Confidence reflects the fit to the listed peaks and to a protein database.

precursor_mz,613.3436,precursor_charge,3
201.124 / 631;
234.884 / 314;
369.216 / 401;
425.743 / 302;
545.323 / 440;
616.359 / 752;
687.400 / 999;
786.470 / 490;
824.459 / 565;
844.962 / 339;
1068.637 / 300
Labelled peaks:
- a2, 201.12
- LPSA internal, 369.22
- y4, 545.32
- y5, 616.36
- y6, 687.40
- y7, 786.47
Leading candidate: DLPSAIVGGLEVAAWLAR
Confidence: 60%
Precursor neutral mass: 1837.009 Da

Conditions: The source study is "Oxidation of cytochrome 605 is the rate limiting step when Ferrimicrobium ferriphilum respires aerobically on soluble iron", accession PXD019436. Source organism: Ferrimicrobium acidiphilum DSM 19497. Digestion: trypsin. Note that the data were acquired on Orbitrap Fusion with HCD fragmentation.